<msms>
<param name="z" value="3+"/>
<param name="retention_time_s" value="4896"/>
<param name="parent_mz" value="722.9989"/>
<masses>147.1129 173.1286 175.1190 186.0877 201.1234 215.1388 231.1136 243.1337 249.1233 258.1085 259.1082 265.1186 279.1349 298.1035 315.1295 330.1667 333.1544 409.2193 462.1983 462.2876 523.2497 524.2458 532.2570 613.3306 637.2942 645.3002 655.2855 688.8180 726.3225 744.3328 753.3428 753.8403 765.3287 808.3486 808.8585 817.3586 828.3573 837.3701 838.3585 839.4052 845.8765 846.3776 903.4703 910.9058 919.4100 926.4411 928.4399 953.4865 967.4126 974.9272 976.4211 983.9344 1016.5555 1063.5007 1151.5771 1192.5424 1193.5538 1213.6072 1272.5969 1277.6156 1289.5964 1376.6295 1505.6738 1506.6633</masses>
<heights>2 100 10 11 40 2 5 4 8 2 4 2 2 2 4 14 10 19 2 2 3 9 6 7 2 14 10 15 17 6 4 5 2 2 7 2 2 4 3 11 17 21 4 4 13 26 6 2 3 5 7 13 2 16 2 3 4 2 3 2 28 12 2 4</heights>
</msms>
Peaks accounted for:
175.1190,y1 +R
409.2193,y3 +FS
524.2458,y4 +D
655.2855,y5 +M
726.3225,y6 +A
839.4052,y7 +L
926.4411,y8 +S
1063.5007,y9 +H
532.2570,y9^2
1192.5424,y10 +E
1289.5964,y11 +P
645.3002,y11^2
1376.6295,y12 +S
688.8180,y12^2
1505.6738,y13 +E
753.3428,y13^2
817.3586,y14^2 +Q
845.8765,y15^2 +G
919.4100,y16^2 +F
983.9344,y17^2 +E
201.1234,b2 +SI
330.1667,b3 +E
523.2497,y9-H2O^2
744.3328,y13-H2O^2
808.8585,y14-NH3^2
837.3701,y15-NH3^2
910.9058,y16-NH3^2
974.9272,y17-H2O^2
173.1286,a2
186.0877,int(GQ)
215.1388,int(IE-CO)
243.1337,int(IE)
258.1085,int(QE)
315.1295,int(GQE)
333.1544,int(FGQ)
462.1983,int(EFGQ)
753.8403,y13^2 isotope
846.3776,y15^2 isotope
1193.5538,y10 isotope
Best match: SIEFGQESPEHSLAMDFSR 99%
Modifications: none
Chemical formula: C93H139N25O33S
Monoisotopic mass: 2165.9688 Da
Intensity explained: 86%
Protein match: Microtubule-associated protein 1B (Map1b, P15205)
Observed mass: 2165.975 Da
Peptide ends: one end was not made by the enzyme

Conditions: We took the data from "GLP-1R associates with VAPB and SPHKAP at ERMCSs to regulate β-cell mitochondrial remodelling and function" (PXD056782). The sample originates from Rattus norvegicus. The study asks how the activated GLP-1 receptor in pancreatic beta cells links to mitochondrial remodelling. Anti-FLAG co-immunoprecipitates from rat INS-1 832/3 cells stably expressing SNAP/FLAG-tagged human GLP-1R were analysed by label-free LC-MS/MS to define receptor interactors under vehicle versus brief agonist stimulation. Sample conditions: material: beta cell line (insulinoma cells); extract: anti-FLAG co-immunoprecipitate, on-bead tryptic digest. Proteins were digested with trypsin. Instrument and fragmentation method: Q Exactive, HCD.